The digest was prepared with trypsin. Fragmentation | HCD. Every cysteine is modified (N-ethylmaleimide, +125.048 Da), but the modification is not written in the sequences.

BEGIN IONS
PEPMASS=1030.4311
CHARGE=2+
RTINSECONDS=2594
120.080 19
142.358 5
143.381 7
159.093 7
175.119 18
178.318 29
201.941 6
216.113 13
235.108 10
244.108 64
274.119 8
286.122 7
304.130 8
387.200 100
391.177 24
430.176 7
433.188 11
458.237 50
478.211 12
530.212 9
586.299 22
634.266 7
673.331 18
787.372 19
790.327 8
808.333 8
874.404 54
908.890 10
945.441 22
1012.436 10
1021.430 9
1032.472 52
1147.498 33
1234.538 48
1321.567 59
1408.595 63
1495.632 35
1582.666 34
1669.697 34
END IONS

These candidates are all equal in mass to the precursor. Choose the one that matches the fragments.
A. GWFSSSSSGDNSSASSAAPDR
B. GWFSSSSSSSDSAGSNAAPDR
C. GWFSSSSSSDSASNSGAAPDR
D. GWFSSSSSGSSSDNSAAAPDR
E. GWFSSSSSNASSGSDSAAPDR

Candidate C. Series b and y, matched ions: 13 for A, 16 for B, 20 for C, 13 for D and 13 for E.

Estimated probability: 99%
Interpreted peaks:
y3: 387.200
b2: 244.108
y15: 1408.595
y14: 1321.567
y9: 874.404
y11: 1032.472
y4: 458.237
y13: 1234.538
y16: 1495.632
y17: 1582.666
y18: 1669.697
y12: 1147.498
b3: 391.177
y10: 945.441
y6: 586.299
F immonium: 120.080
y8: 787.372
y7: 673.331
y1: 175.119
a2: 216.113
b4: 478.211
y19++: 908.890
internal-FS: 235.108
parent-H2O++: 1021.430
b8-H2O: 808.333
b6-H2O: 634.266
W immonium: 159.093